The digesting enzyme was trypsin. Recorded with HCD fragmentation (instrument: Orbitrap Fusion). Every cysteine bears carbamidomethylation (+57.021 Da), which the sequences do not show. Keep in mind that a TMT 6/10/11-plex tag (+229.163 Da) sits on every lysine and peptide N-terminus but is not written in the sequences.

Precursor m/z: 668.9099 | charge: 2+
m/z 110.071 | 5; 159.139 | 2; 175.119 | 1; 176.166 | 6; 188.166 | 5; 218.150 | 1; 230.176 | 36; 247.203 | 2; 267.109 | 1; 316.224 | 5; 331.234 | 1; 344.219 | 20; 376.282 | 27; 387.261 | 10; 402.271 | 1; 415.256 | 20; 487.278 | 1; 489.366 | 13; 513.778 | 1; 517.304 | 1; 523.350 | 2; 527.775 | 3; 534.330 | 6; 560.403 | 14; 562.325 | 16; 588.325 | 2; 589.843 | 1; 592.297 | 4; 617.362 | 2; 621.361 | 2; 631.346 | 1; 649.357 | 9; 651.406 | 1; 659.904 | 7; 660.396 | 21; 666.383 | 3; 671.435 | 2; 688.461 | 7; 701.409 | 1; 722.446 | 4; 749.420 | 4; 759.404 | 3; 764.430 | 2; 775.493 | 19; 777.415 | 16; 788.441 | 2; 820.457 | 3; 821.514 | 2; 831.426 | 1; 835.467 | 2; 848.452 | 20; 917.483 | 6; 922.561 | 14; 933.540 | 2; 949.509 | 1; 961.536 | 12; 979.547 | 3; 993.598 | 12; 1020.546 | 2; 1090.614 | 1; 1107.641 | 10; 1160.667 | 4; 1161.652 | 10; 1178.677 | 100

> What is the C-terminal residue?
K = lysine.

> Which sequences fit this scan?
NAFSQALK 99%

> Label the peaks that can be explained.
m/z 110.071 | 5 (n/a); 159.139 | 2 (n/a); 175.119 | 1 (n/a); 176.166 | 6 (n/a); 188.166 | 5 (n/a); 218.150 | 1 (n/a); 230.176 | 36 (n/a); 247.203 | 2 (n/a); 267.109 | 1 (n/a); 316.224 | 5 (a1); 331.234 | 1 (n/a); 344.219 | 20 (b1); 376.282 | 27 (y1); 387.261 | 10 (a2); 402.271 | 1 (n/a); 415.256 | 20 (b2); 487.278 | 1 (n/a); 489.366 | 13 (y2); 513.778 | 1 (n/a); 517.304 | 1 (n/a); 523.350 | 2 (n/a); 527.775 | 3 (n/a); 534.330 | 6 (a3); 560.403 | 14 (y3); 562.325 | 16 (b3); 588.325 | 2 (n/a); 589.843 | 1 (n/a); 592.297 | 4 (n/a); 617.362 | 2 (n/a); 621.361 | 2 (a4); 631.346 | 1 (b4-H2O); 649.357 | 9 (b4); 651.406 | 1 (n/a); 659.904 | 7 (parent-H2O++); 660.396 | 21 (parent-NH3++); 666.383 | 3 (n/a); 671.435 | 2 (y4-NH3); 688.461 | 7 (y4); 701.409 | 1 (n/a); 722.446 | 4 (n/a); 749.420 | 4 (a5); 759.404 | 3 (b5-H2O); 764.430 | 2 (n/a); 775.493 | 19 (y5); 777.415 | 16 (b5); 788.441 | 2 (n/a); 820.457 | 3 (a6); 821.514 | 2 (n/a); 831.426 | 1 (b6-NH3); 835.467 | 2 (n/a); 848.452 | 20 (b6); 917.483 | 6 (n/a); 922.561 | 14 (y6); 933.540 | 2 (a7); 949.509 | 1 (n/a); 961.536 | 12 (b7); 979.547 | 3 (n/a); 993.598 | 12 (y7); 1020.546 | 2 (n/a); 1090.614 | 1 (n/a); 1107.641 | 10 (n/a); 1160.667 | 4 (n/a); 1161.652 | 10 (n/a); 1178.677 | 100 (n/a)